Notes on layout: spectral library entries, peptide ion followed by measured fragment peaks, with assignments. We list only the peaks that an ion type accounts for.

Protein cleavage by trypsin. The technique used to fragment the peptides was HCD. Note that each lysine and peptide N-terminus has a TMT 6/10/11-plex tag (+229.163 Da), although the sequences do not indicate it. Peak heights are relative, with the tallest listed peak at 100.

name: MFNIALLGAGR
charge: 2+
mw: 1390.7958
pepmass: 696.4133
#	mass/charge	intensity	ion
1	112.0878	9	Imm-R-NH3
2	120.0821	10	Imm-F
3	158.0937	18	y1-NH3
4	175.1205	37	y1
5	185.1308	5	internal-IA
6	215.1158	10	y2-NH3
7	228.1361	4	internal-NI
8	230.1722	100	cleaved tag
9	262.1195	13	internal-FN
10	286.1514	5	y3-NH3
11	299.1720	5	internal-NIA
12	333.2177	14	a1
13	343.1773	4	y4-NH3
14	360.2021	6	y4
15	361.2136	27	b1
16	375.2088	5	internal-FNI
17	473.2908	7	y5
18	508.2847	9	b2
19	586.3760	5	y6
20	594.3318	5	a3
21	622.3268	35	b3
22	657.4095	10	y7
23	735.4119	21	b4
24	770.4934	4	y8
25	806.4521	23	b5
26	884.5430	10	y9
27	919.5384	15	b6
28	1031.6154	14	y10
//
Estimated confidence: very strong